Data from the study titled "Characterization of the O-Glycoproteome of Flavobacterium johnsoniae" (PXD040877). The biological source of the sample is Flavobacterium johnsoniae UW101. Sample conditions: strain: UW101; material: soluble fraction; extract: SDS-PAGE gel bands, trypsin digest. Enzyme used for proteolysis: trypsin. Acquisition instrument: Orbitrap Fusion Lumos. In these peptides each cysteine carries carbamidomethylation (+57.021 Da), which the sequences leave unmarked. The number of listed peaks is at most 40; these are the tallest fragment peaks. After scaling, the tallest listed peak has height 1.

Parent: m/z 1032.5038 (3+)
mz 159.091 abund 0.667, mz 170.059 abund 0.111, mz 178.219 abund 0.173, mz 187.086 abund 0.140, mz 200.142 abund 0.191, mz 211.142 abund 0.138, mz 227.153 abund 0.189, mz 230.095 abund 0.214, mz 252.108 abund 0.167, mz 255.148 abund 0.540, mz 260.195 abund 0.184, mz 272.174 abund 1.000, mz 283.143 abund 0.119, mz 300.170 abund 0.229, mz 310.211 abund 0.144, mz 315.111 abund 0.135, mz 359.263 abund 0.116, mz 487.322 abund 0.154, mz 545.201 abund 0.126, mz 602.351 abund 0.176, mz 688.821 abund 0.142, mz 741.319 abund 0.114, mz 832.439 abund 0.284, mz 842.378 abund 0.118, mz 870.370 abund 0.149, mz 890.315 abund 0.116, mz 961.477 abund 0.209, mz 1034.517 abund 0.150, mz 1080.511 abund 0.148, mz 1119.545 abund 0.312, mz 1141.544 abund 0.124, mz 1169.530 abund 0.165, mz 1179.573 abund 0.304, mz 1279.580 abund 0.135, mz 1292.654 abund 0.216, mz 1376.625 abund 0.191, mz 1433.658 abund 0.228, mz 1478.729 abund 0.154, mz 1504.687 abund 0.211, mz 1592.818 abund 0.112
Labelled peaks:
  260.195 y2
  359.263 y3
  487.322 y4
  602.351 y5
  832.439 y7
  961.477 y8
  1119.545 y10
  1279.580 y11
  1376.625 y12
  688.821 y12 2+
  1433.658 y13
  1504.687 y14
  300.170 b2
  1169.530 b9
  1478.729 b12
  272.174 a2
  1141.544 a9
  211.142 int. PL
  252.108 int. NH
  310.211 int. PLV
  315.111 int. GPC
  545.201 int. PCSAE
  159.091 imm(W)
Putative peptide: WLEDFNLNHPLVIAGPCSAETEDQVLK
Probability: 99%
Intensity explained: 63%
Bonds covered: 14 of 26
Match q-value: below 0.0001
From protein: chorismate mutase (Fjoh_0514, A5FML3)
Residues: 10-36
Measured neutral mass: 3094.490 Da
Residues whose order the peaks leave open: W1-L2, E3-H9, P10-V12, S18-A19, T21-E22, L26-K27